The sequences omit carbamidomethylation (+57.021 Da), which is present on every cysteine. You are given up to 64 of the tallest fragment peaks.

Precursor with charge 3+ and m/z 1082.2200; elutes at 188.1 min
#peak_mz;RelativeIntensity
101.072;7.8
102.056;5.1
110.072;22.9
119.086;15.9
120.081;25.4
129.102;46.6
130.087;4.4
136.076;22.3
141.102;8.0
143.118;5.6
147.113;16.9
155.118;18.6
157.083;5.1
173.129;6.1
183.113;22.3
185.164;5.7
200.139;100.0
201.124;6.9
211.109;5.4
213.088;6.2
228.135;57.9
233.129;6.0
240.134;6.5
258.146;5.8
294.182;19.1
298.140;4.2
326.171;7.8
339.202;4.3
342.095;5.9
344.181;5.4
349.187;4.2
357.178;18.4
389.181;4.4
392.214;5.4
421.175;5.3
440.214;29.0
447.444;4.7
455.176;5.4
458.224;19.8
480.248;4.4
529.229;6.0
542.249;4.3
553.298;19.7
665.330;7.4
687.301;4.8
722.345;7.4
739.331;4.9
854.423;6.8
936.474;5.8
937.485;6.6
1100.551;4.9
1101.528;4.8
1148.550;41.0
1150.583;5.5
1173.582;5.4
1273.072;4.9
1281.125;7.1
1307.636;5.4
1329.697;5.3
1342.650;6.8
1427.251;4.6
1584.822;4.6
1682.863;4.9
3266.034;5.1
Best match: NIETIINTFHQ[+0.9840]YSVKLGHPDTLNQGEFK
Chance of being right: 50%
Runners-up: NIETIINTFHQYSVKLGHPDTLNQGEFK as its M+1 isotope (30%); NIETIIN[+0.9840]TFHQYSVKLGHPDTLNQGEFK (5%)
From protein: Protein S100-A9 (S100A9, P06702)
Ion assignments, taking the likeliest candidate: 147.113 y1+, 294.182 y2+, 480.248 y4+, 722.345 y6+, 936.474 y8+, 1148.550 y10+, 1342.650 y12+, 1682.863 y15+, 1173.582 y20++, 1281.125 y22++, 228.135 b2+, 357.178 b3+, 458.224 b4+, 129.102 y1-H2O+, 130.087 y1-NH3+, 211.109 b2-NH3+, 440.214 b4-H2O+, 553.298 b5-H2O+, 200.139 a2+, 213.088 internal PD, 326.171 internal IET-H2O, 344.181 internal IET, 101.072 imm. Q, 102.056 imm. E, 110.072 imm. H, 120.081 imm. F, 136.076 imm. Y, 937.485 y8+ iso1

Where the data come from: Biological source: Homo sapiens. Sample conditions: material: peripheral blood mononuclear cells; treatment: untreated control; extract: cytoplasmic proteins; method: LC-MS/MS, Q Exactive. The protein sample was treated with trypsin for digestion. Fragmentation method: HCD.